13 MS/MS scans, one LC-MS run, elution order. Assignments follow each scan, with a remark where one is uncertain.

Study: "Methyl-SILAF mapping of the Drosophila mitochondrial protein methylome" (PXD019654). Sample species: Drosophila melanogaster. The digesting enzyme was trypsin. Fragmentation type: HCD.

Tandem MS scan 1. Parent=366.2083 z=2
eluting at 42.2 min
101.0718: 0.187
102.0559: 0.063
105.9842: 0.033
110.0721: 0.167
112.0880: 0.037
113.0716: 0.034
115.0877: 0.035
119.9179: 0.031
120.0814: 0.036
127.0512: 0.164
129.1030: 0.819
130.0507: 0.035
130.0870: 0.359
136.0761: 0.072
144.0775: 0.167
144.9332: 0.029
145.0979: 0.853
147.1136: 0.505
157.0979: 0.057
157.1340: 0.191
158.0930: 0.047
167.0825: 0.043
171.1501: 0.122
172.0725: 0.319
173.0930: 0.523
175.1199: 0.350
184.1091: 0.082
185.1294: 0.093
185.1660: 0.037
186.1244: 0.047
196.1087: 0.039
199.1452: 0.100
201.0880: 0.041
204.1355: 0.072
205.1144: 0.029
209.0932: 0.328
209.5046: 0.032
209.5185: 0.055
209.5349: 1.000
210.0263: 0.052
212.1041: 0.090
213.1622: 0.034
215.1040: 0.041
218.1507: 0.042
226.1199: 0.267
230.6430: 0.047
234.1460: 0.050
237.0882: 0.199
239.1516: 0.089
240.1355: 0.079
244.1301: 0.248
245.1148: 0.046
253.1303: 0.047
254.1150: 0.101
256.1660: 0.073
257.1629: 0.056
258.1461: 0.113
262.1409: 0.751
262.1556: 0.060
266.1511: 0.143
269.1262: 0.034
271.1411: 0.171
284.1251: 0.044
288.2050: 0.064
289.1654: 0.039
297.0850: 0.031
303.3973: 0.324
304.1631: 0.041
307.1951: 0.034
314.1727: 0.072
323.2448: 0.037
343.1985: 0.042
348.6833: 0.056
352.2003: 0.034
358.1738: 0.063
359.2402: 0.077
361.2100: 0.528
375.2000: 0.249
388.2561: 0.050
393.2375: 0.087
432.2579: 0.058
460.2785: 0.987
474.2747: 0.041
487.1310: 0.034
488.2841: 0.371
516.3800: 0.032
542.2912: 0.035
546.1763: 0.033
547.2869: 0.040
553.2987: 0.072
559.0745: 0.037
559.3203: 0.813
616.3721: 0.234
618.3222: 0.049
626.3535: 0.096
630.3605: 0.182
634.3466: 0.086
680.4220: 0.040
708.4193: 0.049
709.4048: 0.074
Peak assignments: 102.0559 immonium E, 112.0880 immonium R-NH3, 145.0979 a2, 158.0930 y1-NH3, 173.0930 b2, 175.1199 y1, 226.1199 b3-H2O, 244.1301 b3, 256.1660 int. AAL, 304.1631 y2, 314.1727 int. LAE, 358.1738 y3-NH3, 375.2000 y3, 488.2841 y4, 542.2912 y5-NH3, 559.3203 y5, 630.3605 y6
Likeliest peptide: TAALAER [probable, 95%]

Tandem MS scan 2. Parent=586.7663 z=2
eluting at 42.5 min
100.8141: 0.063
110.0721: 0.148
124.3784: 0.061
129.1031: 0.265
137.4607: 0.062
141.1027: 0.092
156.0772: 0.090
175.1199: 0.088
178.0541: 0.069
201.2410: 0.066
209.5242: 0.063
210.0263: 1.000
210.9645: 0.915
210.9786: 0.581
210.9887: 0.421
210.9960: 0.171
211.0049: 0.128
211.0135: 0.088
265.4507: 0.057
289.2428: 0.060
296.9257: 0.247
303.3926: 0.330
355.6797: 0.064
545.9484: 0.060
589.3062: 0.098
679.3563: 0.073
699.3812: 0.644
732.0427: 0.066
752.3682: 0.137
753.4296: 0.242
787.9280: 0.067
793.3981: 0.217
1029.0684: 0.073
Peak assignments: none
Likeliest peptide: no reliable match

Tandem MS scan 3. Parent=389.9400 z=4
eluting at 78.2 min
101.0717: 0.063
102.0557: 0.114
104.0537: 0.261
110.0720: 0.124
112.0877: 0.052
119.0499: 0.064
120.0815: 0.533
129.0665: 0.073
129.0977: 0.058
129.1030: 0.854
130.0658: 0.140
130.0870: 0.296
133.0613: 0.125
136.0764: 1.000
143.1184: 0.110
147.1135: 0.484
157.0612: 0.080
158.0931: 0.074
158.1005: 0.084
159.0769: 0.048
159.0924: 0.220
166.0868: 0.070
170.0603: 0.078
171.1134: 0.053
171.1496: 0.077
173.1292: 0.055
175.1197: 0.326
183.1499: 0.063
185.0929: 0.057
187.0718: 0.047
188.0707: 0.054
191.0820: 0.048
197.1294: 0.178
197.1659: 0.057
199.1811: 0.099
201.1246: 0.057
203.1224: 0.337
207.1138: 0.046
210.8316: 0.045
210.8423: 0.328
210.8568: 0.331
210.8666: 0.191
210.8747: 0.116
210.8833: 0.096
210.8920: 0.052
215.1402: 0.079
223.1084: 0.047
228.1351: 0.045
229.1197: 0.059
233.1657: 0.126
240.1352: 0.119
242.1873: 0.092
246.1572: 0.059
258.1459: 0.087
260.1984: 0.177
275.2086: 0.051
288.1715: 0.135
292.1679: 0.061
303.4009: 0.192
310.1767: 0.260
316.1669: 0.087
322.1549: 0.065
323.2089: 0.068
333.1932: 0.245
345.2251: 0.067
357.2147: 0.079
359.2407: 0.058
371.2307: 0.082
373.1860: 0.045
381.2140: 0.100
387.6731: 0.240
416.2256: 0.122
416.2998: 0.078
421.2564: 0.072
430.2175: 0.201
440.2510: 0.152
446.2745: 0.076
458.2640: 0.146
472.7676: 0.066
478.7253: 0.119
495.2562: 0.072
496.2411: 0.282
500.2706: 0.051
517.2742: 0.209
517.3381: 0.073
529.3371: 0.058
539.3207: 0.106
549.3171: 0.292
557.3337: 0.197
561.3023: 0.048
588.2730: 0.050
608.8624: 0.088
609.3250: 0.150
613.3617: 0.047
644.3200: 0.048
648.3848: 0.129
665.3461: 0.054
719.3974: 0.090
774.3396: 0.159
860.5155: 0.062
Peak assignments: 102.0557 immonium E, 104.0537 immonium M, 110.0720 immonium H, 112.0877 immonium R-NH3, 129.1030 y1-H2O, 130.0870 y1-NH3, 136.0764 immonium Y, 147.1135 y1, 159.0924 immonium W, 240.1352 int. GIS-H2O, 258.1459 int. GIS, 316.1669 y2-NH3, 333.1932 y2, 387.6731 b6^2+, 478.7253 b8-H2O^2+, 588.2730 b4, 774.3396 b6
Likeliest peptide: MYRHEGISSYWK [likely, 80%]; alternatively another sequence or form [unlikely, 20%]

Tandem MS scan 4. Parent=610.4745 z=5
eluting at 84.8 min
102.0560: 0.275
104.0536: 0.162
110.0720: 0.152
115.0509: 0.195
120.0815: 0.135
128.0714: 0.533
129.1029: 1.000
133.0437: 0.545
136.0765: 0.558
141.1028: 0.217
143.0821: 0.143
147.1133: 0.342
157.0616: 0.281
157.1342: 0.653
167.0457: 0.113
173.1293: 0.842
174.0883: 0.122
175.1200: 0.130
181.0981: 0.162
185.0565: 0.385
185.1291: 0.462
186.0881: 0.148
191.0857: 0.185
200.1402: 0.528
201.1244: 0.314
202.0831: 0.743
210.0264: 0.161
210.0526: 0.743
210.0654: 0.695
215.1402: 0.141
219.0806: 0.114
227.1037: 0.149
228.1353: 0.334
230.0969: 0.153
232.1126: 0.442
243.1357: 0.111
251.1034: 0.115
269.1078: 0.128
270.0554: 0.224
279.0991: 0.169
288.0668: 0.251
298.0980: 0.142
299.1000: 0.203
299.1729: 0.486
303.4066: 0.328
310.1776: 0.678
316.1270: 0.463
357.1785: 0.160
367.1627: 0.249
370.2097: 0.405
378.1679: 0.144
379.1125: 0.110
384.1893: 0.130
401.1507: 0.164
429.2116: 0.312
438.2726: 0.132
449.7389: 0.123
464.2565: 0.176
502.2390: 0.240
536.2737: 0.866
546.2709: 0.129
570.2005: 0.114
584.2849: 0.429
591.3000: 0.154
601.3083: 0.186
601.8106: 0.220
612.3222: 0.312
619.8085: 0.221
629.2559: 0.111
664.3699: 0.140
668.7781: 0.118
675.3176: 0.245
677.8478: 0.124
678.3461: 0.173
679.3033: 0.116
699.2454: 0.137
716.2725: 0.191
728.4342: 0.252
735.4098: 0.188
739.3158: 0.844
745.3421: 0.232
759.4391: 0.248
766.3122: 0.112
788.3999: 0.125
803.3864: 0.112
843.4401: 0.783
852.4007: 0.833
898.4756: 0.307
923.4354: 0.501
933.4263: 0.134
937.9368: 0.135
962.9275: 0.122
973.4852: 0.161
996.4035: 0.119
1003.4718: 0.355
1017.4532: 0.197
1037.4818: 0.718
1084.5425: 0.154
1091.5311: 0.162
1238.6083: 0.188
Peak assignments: none
Likeliest peptide: no peptide assigned

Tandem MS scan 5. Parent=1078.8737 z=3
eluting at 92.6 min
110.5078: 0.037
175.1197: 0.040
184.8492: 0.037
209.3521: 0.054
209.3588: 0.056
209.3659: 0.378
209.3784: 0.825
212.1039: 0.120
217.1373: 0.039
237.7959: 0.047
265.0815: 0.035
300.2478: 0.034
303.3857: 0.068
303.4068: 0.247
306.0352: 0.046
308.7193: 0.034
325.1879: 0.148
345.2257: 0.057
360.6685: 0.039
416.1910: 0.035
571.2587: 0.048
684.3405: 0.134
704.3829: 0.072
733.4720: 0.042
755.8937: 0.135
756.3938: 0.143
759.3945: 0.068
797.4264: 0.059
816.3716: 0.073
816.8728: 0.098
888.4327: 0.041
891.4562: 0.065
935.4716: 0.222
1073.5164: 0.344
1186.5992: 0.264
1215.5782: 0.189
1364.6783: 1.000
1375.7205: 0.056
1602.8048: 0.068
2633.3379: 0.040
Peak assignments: none
Likeliest peptide: unidentified

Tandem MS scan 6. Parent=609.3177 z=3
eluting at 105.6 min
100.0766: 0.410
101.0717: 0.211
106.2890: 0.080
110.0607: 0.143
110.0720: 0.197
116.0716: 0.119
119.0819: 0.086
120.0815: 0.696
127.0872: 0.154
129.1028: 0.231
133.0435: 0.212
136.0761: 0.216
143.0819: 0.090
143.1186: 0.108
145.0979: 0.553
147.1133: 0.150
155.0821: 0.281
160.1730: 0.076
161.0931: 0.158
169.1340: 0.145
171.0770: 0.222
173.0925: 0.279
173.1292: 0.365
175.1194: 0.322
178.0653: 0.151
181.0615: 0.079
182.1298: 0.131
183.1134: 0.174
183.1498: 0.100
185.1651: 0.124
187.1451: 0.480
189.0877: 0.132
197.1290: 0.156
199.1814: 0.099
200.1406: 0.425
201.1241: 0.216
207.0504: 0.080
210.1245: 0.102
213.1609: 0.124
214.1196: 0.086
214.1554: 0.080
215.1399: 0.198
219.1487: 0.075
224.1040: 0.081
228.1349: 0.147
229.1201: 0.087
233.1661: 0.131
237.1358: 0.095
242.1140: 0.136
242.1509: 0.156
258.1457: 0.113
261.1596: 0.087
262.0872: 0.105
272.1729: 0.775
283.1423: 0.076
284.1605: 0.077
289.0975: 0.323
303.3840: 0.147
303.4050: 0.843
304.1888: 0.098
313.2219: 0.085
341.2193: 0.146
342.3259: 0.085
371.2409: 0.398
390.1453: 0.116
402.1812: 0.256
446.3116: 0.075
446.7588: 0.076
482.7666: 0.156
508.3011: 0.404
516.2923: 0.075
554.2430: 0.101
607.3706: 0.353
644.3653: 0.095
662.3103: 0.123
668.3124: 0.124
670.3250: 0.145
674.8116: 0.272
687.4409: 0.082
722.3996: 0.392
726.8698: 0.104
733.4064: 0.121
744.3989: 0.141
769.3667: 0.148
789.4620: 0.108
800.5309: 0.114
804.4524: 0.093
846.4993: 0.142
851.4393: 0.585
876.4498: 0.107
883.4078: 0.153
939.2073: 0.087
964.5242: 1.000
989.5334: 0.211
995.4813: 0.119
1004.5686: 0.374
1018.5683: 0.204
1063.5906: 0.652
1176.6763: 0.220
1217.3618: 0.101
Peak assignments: none
Likeliest peptide: unassigned

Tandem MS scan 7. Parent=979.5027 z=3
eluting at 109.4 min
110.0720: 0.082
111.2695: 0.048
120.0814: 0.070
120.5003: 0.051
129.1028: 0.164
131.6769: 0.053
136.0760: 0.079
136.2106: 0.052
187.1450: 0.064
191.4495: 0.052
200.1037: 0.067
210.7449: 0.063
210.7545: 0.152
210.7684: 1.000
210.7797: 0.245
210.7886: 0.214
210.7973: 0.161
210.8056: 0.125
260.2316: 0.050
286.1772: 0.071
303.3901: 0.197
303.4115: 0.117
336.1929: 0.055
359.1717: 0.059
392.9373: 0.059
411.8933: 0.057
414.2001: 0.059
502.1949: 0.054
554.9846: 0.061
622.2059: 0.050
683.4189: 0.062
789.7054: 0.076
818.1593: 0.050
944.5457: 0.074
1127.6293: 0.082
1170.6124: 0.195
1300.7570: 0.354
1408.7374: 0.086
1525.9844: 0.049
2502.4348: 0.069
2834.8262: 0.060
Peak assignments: none
Likeliest peptide: unidentified

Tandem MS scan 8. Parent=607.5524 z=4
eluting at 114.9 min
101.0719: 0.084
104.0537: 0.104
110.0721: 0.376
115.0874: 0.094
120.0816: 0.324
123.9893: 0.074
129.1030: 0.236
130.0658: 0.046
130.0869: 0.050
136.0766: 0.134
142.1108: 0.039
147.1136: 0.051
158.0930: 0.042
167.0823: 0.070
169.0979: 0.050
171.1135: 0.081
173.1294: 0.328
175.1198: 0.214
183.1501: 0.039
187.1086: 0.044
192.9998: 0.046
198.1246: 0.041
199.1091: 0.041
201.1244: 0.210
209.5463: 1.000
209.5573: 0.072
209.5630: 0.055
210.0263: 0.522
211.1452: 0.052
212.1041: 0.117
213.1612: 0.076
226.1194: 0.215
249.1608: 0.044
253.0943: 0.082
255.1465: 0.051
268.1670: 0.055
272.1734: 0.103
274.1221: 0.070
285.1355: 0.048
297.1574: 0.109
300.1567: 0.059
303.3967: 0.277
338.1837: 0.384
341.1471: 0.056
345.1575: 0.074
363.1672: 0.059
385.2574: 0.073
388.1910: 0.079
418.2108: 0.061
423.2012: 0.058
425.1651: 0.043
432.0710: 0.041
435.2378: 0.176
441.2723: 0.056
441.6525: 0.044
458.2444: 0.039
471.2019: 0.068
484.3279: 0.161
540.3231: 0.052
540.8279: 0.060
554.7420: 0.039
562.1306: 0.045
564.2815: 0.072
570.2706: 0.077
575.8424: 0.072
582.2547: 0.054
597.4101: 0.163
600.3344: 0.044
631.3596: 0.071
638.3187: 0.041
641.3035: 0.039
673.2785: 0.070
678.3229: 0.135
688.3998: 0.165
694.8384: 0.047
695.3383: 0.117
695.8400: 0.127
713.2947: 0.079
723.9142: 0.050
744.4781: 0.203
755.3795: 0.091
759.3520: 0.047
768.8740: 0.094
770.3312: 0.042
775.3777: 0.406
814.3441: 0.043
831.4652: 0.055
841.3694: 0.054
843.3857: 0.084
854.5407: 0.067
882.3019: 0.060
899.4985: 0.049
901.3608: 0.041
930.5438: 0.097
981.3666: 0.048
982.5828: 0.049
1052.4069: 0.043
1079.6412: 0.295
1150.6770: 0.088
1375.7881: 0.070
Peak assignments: none
Likeliest peptide: unassigned

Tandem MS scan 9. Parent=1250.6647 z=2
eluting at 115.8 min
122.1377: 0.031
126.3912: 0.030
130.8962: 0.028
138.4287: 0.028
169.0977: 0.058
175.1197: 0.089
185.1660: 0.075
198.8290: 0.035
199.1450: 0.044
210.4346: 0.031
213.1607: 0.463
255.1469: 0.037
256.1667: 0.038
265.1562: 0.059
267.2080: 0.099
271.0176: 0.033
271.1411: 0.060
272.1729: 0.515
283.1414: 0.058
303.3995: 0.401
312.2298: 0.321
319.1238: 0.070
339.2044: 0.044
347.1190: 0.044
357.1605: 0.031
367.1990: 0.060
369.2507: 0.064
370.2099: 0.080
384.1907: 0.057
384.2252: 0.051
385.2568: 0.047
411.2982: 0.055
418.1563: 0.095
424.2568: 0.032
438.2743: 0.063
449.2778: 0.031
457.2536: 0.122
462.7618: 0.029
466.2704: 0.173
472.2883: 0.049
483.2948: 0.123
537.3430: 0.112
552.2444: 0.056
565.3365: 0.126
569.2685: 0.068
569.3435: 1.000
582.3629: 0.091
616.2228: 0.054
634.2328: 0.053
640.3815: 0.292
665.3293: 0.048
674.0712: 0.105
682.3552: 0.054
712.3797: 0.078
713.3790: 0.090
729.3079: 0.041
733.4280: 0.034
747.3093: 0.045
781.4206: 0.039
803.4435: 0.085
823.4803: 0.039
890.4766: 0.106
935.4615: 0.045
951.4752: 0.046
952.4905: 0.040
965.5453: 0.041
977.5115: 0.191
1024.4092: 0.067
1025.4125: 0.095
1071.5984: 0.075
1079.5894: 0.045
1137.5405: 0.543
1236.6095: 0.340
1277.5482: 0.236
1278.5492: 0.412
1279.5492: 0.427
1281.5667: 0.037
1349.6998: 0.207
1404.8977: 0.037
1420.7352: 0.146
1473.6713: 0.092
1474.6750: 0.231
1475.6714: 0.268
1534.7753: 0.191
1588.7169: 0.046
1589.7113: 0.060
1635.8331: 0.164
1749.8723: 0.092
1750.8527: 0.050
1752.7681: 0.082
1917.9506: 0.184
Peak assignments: none
Likeliest peptide: unassigned

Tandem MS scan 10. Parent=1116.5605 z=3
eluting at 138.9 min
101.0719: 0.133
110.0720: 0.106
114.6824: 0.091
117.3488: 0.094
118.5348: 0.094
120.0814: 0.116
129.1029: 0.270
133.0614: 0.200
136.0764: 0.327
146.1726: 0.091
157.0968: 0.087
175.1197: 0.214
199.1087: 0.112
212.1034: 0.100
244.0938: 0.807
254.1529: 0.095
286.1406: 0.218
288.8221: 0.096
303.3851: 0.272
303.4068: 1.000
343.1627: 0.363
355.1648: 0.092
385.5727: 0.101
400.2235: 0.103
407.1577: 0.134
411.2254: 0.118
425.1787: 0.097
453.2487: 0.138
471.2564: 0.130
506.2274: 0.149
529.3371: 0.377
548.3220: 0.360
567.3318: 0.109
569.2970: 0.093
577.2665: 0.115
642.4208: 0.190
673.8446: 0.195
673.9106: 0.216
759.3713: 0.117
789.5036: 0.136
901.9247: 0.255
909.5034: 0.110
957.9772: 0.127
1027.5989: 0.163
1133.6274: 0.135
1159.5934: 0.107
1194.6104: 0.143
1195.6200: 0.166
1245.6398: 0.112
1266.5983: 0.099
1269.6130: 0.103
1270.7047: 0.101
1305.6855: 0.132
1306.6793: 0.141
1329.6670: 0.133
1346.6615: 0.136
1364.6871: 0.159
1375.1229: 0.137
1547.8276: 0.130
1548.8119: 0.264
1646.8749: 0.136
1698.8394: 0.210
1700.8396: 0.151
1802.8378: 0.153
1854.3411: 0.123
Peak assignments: none
Likeliest peptide: none found

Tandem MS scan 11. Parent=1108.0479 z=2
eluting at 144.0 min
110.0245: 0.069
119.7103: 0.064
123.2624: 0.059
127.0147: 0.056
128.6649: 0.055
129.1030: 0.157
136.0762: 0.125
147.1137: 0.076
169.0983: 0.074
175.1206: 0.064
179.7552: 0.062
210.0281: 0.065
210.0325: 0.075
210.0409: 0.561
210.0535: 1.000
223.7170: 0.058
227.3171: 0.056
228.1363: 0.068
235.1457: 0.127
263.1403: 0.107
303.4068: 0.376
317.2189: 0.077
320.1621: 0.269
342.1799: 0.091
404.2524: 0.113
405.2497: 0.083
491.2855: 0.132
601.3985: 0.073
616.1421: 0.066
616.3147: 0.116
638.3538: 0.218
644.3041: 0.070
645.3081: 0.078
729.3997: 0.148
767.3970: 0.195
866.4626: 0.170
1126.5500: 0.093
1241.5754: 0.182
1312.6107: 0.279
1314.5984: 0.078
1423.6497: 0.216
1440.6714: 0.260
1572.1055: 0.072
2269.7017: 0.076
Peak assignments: none
Likeliest peptide: no peptide assigned

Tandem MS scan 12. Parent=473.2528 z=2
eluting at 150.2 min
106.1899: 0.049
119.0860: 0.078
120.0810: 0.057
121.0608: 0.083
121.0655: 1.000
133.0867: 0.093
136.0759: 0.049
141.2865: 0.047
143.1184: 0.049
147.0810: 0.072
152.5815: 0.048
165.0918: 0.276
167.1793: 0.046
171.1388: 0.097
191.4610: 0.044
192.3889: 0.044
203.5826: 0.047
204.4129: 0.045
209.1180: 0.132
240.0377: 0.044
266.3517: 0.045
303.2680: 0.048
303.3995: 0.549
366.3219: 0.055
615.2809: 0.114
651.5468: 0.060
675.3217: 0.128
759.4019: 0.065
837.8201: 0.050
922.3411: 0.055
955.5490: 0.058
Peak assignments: none
Likeliest peptide: unassigned

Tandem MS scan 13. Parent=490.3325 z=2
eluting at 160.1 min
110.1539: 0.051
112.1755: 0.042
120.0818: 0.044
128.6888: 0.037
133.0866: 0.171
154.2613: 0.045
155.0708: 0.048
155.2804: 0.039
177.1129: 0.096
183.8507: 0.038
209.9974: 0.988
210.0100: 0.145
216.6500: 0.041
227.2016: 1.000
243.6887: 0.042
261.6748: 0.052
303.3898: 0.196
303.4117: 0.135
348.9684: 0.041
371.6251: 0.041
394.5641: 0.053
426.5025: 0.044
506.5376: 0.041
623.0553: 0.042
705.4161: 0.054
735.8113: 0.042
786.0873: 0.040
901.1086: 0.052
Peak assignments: none
Likeliest peptide: none found